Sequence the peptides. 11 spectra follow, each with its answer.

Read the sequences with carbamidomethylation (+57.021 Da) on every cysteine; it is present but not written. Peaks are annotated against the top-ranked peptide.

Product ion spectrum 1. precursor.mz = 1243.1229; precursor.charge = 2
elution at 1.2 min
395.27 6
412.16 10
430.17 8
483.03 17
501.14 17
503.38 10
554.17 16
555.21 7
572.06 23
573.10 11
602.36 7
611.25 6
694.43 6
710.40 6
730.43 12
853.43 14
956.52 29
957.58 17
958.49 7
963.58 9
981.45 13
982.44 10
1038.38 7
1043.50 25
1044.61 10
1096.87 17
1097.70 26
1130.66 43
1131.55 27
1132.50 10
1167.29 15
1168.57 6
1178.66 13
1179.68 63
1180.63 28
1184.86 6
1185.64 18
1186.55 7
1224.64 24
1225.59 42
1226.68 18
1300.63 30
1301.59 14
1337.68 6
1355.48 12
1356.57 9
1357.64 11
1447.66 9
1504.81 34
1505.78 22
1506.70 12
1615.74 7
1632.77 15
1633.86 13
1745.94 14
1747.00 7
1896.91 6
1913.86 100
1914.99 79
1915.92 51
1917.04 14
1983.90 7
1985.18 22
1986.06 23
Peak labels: {"503.38": "y5", "602.36": "y6 +V", "730.43": "y7 +Q", "956.52": "y9 +PE", "1043.50": "y10 +S", "1130.66": "y11 +S", "1300.63": "y13 +GI", "1447.66": "y14 +F", "1504.81": "y15 +G", "1632.77": "y16 +Q", "1745.94": "y17 +L", "1913.86": "y19 +PA", "1985.18": "y20 +A", "1178.66": "y23^2 +YHA", "430.17": "b3 +EYH", "501.14": "b4 +A", "572.06": "b5 +A", "853.43": "b8 +PAL", "981.45": "b9 +Q", "1038.38": "b10 +G", "1185.64": "b11 +F", "1355.48": "b13 +GI", "1615.74": "y16-17", "1896.91": "y19-17", "412.16": "b3-18", "483.03": "b4-18", "554.17": "b5-18", "963.58": "b9-18", "1168.57": "b11-17", "1224.64": "b12-18", "1337.68": "b13-18", "1225.59": "b12-17 or y12-18", "555.21": "b5-18 13C", "573.10": "b5 13C", "957.58": "y9 13C", "982.44": "b9 13C", "1044.61": "y10 13C", "1131.55": "y11 13C", "1186.55": "b11 13C", "1301.59": "y13 13C", "1356.57": "b13 13C", "1505.78": "y15 13C", "1633.86": "y16 13C", "1747.00": "y17 13C", "1914.99": "y19 13C", "1986.06": "y20 13C"}
Plausible peptides:
* EYHAAPALQGFGISSPEQVSAAVR, very strong
Cleavages seen: 15 of 23
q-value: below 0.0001
Stretches of unproven order: Y2-H3, P6-A7, G12-I13, P16-E17, S20-R24

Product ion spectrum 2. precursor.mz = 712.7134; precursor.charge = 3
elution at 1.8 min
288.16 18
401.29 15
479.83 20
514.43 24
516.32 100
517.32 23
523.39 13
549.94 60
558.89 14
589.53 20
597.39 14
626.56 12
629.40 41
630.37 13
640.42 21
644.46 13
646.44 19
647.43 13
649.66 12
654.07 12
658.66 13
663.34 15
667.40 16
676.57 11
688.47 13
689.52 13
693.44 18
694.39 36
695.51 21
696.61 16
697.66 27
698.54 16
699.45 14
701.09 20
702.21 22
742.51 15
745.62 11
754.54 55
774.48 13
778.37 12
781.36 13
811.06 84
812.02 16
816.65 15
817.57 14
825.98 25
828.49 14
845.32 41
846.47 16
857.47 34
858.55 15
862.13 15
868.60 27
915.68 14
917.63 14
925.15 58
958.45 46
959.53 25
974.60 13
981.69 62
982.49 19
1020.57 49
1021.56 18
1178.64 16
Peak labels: {"288.16": "y2 +LR", "401.29": "y3 +L", "516.32": "y4 +D", "629.40": "y5 +L", "742.51": "y6 +L", "857.47": "y7 +D", "1020.57": "y8 +Y", "1178.64": "y10 +SA", "646.44": "y11^2 +I", "845.32": "b8", "958.45": "b9 +I", "479.83": "b9^2", "523.39": "b10^2 +S", "558.89": "b11^2 +A", "640.42": "b12^2 +Y", "754.54": "b14^2 +DL", "811.06": "b15^2 +L", "868.60": "b16^2 +D", "925.15": "b17^2 +L", "981.69": "b18^2 +L", "514.43": "b10-18^2", "549.94": "b11-18^2", "774.48": "b7 or y14^2", "517.32": "y4 13C", "630.37": "y5 13C", "846.47": "b8 13C", "858.55": "y7 13C", "959.53": "b9 13C", "1021.56": "y8 13C"}
Plausible peptides:
* LM(+15.99)SLQQGAISAYDLLDLLR, very strong
Cleavages seen: 11 of 18
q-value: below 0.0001
Stretches of unproven order: L1-A8

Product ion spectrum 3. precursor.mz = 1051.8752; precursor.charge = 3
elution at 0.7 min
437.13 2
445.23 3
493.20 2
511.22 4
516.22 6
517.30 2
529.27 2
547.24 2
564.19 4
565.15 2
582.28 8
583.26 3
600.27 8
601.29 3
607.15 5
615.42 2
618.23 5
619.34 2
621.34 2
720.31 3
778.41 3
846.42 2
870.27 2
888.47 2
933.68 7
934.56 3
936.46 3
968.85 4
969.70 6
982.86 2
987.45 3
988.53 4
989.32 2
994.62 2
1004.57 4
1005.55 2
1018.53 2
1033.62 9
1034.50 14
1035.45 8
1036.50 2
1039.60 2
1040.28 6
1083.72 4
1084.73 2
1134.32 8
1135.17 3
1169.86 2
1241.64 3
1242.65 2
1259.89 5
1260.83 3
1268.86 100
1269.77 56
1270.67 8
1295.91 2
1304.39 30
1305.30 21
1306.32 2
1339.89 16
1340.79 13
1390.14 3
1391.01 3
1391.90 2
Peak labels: {"1241.64": "y14", "933.68": "y20^2", "1004.57": "y22^2 +AA", "1083.72": "y24^2 +AS", "1134.32": "y25^2 +T", "1169.86": "y26^2 +A", "1268.86": "y28^2 +PT", "1304.39": "y29^2 +A", "1339.89": "y30^2 +A", "1390.14": "y31^2 +T", "547.24": "b6", "618.23": "b7 +A", "988.53": "b11", "529.27": "b6-18", "600.27": "b7-18", "601.29": "b7-18 13C", "619.34": "b7 13C", "1242.65": "y14 13C"}
Plausible peptides:
* ATTTTAAPTATASAAPVQTAKPAQASTTPVAGGGK, strong
Cleavages seen: 10 of 34
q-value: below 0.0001
Stretches of unproven order: A1-T4, P8-T9, A12-S13, P16-K21, P22-K35

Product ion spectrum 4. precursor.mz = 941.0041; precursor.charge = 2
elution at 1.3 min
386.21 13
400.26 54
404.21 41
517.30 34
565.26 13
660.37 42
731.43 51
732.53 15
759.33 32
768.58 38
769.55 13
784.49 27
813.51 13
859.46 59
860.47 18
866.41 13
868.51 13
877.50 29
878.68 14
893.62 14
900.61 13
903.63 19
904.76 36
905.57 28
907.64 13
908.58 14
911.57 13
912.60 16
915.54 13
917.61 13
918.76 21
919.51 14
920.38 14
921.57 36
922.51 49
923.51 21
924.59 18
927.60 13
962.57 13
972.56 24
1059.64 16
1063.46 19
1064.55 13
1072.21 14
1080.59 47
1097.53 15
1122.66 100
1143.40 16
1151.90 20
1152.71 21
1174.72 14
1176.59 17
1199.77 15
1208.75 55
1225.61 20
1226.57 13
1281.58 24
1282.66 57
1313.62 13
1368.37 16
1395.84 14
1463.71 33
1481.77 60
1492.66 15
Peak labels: {"400.26": "y4", "784.49": "y8", "1122.66": "y11 +PQL", "1282.66": "y12 +C", "1395.84": "y13 +L", "759.33": "b7", "1097.53": "b10 +PQL", "1481.77": "b14", "1463.71": "b14-18"}
Plausible peptides:
* AVGEELCPQLGLTIPVGK, strong
Cleavages seen: 5 of 17
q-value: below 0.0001
Stretches of unproven order: A1-E5, P8-L10, G11-I14, P15-K18

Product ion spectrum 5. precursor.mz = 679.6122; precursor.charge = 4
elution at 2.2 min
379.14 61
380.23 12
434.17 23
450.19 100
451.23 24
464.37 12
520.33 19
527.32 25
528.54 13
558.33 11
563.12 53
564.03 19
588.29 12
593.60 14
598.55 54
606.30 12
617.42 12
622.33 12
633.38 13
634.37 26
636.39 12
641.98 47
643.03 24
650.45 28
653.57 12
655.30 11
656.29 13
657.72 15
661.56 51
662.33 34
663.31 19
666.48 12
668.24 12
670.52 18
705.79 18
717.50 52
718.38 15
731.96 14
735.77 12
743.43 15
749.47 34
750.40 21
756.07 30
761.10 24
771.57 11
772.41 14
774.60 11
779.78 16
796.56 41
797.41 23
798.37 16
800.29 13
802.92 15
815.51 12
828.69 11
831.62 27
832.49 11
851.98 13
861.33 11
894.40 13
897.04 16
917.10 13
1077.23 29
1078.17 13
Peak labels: {"379.14": "y3 +FGR", "450.19": "y4 +A", "634.37": "y6 +AL", "717.50": "y14^2", "761.10": "y15^2 +S", "796.56": "y16^2 +A", "598.55": "b11^2", "641.98": "b12^2 +S", "670.52": "b13^2 +G", "705.79": "b14^2 +A", "1077.23": "b21^2", "661.56": "b13-18^2", "563.12": "y5 or b10^2", "749.47": "b15^2 or y7", "380.23": "y3 13C", "451.23": "y4 13C"}
Plausible peptides:
* ILPM(+15.99)VQEILAASGASLNEIDALAFGR, strong
Cleavages seen: 9 of 25
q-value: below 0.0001
Stretches of unproven order: I1-A10, S15-D20, F24-R26

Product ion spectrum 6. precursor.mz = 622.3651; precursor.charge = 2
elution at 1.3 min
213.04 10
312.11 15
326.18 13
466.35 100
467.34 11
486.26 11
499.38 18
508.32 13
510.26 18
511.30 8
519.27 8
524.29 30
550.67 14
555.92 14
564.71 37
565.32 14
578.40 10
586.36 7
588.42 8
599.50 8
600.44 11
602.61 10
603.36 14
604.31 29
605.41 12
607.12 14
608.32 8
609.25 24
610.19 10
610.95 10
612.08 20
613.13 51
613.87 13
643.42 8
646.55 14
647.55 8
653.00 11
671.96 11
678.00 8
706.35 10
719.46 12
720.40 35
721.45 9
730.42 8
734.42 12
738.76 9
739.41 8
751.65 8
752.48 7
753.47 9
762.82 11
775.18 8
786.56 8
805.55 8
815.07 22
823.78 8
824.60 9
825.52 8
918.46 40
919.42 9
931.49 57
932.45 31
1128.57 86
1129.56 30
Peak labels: {"326.18": "y3 +PLP", "524.29": "y5 +PT", "734.42": "y7 +PL", "932.45": "y9 +PT", "312.11": "b3 +TPL", "510.26": "b5 +PT", "720.40": "b7 +PL", "918.46": "b9 +PT", "1128.57": "b11 +PL", "613.13": "precursor-18^2", "511.30": "b5 13C", "721.45": "b7 13C", "919.42": "b9 13C", "1129.56": "b11 13C"}
Plausible peptides:
* TPLPTPLPTPLP, very strong
Cleavages seen: 5 of 11
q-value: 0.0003
Stretches of unproven order: T1-L3, P4-T5, P6-L7, P8-T9, P10-L11

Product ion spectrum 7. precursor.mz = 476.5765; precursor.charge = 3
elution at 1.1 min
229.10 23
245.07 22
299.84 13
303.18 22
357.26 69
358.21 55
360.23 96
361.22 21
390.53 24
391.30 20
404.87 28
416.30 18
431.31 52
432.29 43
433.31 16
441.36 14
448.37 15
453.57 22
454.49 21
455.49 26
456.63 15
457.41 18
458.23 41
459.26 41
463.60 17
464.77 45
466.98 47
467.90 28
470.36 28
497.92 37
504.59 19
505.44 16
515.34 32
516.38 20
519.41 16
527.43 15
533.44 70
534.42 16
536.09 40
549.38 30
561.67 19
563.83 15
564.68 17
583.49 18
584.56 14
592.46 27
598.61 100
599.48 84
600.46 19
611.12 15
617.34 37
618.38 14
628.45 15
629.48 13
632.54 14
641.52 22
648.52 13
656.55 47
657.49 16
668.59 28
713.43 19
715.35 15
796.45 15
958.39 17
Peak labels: {"357.26": "y3 +PIK", "470.36": "y4 +L", "598.61": "y5 +Q", "299.84": "y5^2", "713.43": "y6 +D", "592.46": "y10^2", "245.07": "b2 +DE", "715.35": "b6", "958.39": "b8 +DQ", "641.52": "b11^2 +LPI", "536.09": "y9^2 or b9^2"}
Plausible peptides:
* DEIIDEDQLPIK, very strong
Cleavages seen: 6 of 11
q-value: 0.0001
Stretches of unproven order: D1-E2, I3-E6, P10-I11

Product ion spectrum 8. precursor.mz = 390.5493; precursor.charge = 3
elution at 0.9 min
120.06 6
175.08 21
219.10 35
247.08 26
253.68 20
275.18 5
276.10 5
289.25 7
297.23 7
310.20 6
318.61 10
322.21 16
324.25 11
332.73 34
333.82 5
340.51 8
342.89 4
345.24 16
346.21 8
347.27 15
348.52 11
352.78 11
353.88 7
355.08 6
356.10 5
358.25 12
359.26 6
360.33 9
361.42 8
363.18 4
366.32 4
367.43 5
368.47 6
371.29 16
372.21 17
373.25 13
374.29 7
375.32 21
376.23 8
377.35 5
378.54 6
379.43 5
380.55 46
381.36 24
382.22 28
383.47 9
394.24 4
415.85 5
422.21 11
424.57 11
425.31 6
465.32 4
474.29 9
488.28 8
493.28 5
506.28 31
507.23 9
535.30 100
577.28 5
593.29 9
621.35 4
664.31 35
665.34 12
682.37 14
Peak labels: {"175.08": "y1 +R", "506.28": "y4 +LAF", "253.68": "y4^2", "577.28": "y5 +A", "289.25": "y5^2", "465.32": "b4", "593.29": "b5 +Q", "297.23": "b5^2", "664.31": "b6 +A", "332.73": "b6^2", "424.57": "b8^2 +LA", "488.28": "y4-18", "219.10": "b2-18", "322.21": "y2 or a3", "120.06": "Imm-F", "507.23": "y4 13C", "665.34": "b6 13C"}
Plausible peptides:
* VHLDQALAFR, very strong
Cleavages seen: 5 of 9
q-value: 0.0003
Stretches of unproven order: V1-D4, L7-A8

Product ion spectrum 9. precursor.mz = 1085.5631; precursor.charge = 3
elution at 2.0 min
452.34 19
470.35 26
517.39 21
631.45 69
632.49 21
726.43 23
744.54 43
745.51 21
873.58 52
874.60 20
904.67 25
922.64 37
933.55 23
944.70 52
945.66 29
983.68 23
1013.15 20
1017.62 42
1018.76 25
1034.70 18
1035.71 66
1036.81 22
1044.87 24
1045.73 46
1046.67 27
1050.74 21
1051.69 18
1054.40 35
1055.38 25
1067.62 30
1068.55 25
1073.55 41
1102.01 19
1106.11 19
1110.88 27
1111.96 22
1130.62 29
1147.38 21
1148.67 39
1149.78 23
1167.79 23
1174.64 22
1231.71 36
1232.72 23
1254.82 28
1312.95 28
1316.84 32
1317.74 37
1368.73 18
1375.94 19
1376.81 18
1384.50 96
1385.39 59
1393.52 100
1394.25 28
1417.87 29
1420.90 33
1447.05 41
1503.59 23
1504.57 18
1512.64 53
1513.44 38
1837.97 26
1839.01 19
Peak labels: {"517.39": "y5", "631.45": "y6 +N", "744.54": "y7 +I", "873.58": "y8 +E", "944.70": "y9 +A", "1073.55": "y10 +E", "1174.64": "y11 +T", "1231.71": "y12 +G", "1417.87": "y14 +DA", "1054.40": "y21^2", "1110.88": "y22^2 +L", "1393.52": "y27^2", "470.35": "b5", "922.64": "b9", "1035.71": "b10 +I", "1148.67": "b11 +L", "1837.97": "b18", "1312.95": "b26^2", "1512.64": "b30^2", "726.43": "y7-18", "452.34": "b5-18", "904.67": "b9-18", "1017.62": "b10-18", "1147.38": "b23-18^2", "1447.05": "b29-18^2", "1503.59": "b30-18^2", "632.49": "y6 13C", "745.51": "y7 13C", "874.60": "y8 13C", "945.66": "y9 13C", "1018.76": "b10-18 13C", "1036.81": "b10 13C", "1149.78": "b11 13C", "1232.72": "y12 13C", "1839.01": "b18 13C"}
Plausible peptides:
* ALITAPELLILDDTTSAVDAGTEAEINTALGR, strong
Cleavages seen: 14 of 31
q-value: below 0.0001
Stretches of unproven order: A1-A5, P6-L9, D12-V18, D19-A20, T28-L30, G31-R32

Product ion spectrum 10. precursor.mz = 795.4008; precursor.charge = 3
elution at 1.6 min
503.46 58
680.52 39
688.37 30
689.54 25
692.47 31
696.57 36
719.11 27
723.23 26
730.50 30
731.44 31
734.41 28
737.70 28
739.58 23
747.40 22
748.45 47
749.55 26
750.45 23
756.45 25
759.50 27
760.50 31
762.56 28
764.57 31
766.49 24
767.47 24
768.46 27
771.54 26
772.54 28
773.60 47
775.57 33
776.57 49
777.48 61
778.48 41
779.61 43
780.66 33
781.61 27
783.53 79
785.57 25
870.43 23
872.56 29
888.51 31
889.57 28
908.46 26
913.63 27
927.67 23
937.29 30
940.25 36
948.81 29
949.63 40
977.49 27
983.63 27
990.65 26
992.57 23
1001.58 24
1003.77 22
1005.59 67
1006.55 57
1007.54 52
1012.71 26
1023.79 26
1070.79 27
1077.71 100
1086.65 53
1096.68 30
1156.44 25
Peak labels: {"696.57": "y5", "940.25": "y7 +DE", "1156.44": "y9 +DT", "692.47": "y11^2 +NL", "948.81": "y16^2", "1086.65": "y19^2 +FGA", "688.37": "b7", "888.51": "b9 +TV", "1001.58": "b10 +L", "723.23": "b14^2", "870.43": "b9-18", "1096.68": "b20-18^2", "771.54": "b15-18^2 or b8-18"}
Plausible peptides:
* VIFGATVTVLNLDTDEEQTYR, strong
Cleavages seen: 8 of 20
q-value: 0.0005
Stretches of unproven order: V1-I2, F3-A5, T6-V7, T8-V9, N11-L12, D13-T14, D15-E16, E17-R21

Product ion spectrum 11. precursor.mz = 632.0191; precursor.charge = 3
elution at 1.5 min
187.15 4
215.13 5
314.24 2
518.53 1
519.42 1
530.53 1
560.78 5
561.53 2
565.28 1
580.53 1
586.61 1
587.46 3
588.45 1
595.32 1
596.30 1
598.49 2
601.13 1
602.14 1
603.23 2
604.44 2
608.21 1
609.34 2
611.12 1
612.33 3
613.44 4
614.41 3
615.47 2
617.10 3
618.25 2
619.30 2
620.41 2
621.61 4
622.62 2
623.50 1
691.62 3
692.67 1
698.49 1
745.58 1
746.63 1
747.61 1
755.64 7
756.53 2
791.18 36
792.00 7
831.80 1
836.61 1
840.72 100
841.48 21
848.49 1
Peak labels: {"691.62": "y12^2", "791.18": "y14^2 +AQ", "840.72": "y15^2 +V", "215.13": "b2 +TL", "609.34": "b6-17", "187.15": "a2"}
Plausible peptides:
* TLVAQLETVLATTDYKK, strong
Cleavages seen: 3 of 16
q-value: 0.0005
Stretches of unproven order: T1-L2, A4-Q5, L6-K17

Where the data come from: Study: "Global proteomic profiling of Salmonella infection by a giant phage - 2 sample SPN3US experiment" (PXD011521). Digestion: trypsin. Analysis was carried out on LTQ Orbitrap Velos. Fragments were measured at unit resolution, so match them within 0.5 m/z.